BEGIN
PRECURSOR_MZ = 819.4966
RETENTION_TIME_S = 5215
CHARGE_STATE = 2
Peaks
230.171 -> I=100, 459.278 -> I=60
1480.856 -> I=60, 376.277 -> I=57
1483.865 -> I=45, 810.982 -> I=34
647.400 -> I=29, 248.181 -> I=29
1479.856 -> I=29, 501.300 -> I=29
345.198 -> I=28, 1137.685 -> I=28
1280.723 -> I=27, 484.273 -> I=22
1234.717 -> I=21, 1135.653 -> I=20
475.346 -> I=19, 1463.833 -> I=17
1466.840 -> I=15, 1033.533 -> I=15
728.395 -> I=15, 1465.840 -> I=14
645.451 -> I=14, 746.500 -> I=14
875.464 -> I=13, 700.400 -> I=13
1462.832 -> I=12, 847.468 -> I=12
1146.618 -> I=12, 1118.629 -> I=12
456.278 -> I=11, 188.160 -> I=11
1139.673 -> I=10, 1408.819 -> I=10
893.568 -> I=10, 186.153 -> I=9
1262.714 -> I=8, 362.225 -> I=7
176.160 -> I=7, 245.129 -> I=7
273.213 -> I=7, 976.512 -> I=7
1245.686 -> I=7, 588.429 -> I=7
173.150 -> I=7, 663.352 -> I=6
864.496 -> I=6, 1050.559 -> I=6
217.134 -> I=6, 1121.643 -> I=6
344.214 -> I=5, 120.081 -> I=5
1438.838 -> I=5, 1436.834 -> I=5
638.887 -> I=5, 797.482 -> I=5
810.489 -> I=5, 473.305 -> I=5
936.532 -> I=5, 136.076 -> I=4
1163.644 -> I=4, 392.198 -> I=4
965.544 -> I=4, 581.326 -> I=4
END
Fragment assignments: 120.081: imm(F), 230.171: whole tag, 345.198: b1, 376.277: y1, 392.198: int PFF, 473.305: a2, 475.346: y2, 484.273: b2-NH3, 501.300: b2, 581.326: b3-NH3, 588.429: y3, 638.887: y9-NH3++, 645.451: y4, 647.400: y9++, 663.352: int PFFTGL, 728.395: b4-NH3, 746.500: y5, 810.489: parent-H2O++, 810.982: parent-NH3++, 875.464: b5-NH3, 893.568: y6, 976.512: b6-NH3, 1033.533: b7-NH3, 1050.559: b7, 1135.653: a8, 1137.685: y8, 1146.618: b8-NH3, 1163.644: b8, 1234.717: a9, 1245.686: b9-NH3, 1262.714: b9
Peptide matches: {"[+229.1629]-DRPFFTGLVK[+229.1629]": "99%"}
Formula: C72[13C]8H126N16[15N]2O18
Calculated mass: 1636.9707 Da
Precursor error: +4.9 ppm
Intensity explained: 53%
Backbone bonds with an ion: 8 of 9

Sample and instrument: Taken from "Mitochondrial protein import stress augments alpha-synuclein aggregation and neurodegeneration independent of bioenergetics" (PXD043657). Sample source (organism): Mus musculus. Sample details: material: spinal cord, Triton X-100 insoluble fraction; extract: 0.5% Triton X-100 insoluble fraction. Protein cleavage by trypsin. Instrument = Orbitrap Fusion Lumos.